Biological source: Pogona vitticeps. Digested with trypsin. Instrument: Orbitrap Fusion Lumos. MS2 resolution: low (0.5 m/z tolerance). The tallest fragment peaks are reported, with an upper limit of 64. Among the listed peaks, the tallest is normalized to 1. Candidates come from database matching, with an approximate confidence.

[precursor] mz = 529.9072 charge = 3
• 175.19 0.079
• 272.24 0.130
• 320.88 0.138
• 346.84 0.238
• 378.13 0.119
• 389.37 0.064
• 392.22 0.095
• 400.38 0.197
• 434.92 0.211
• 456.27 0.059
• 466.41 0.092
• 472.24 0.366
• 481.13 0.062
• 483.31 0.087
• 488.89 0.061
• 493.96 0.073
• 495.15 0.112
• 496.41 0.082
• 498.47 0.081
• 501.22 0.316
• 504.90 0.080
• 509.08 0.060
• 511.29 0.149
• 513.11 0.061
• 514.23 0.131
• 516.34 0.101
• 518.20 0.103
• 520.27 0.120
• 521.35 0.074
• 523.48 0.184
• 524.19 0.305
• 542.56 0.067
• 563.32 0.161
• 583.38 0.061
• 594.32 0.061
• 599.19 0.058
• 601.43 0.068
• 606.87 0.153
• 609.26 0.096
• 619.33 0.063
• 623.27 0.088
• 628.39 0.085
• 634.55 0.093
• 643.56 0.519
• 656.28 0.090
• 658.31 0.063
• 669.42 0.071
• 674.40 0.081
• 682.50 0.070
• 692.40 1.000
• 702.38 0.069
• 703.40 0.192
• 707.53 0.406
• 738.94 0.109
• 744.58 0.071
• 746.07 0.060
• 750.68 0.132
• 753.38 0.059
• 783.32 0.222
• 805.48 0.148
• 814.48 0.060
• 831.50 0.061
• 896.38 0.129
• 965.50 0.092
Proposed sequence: SSKC(cam)C(cam)C(cam)IYEKPR
Posterior probability: 99%
Close rivals: none close
Modifications: carbamidomethylation on C4, carbamidomethylation on C5 and carbamidomethylation on C6; Chemical formula: C64H106N20O21S3; Calculated monoisotopic mass: 1586.7004 Da; Cleavages seen: 8 of 11; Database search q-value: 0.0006; Taxon: Pogona vitticeps; Neutral mass: 1586.700 Da
Ion assignments:
272.24 y2
346.84 y5++
392.22 b6++
400.38 y3
472.24 y10+++ or b11+++
483.31 y7++
501.22 y11+++
511.29 y4-H2O
524.19 parent-H2O+++
563.32 y8++
623.27 b5
643.56 y9++
674.40 y5-H2O
692.40 y5
707.53 y10++ or b11++
783.32 b6
805.48 y6
896.38 b7
965.50 y7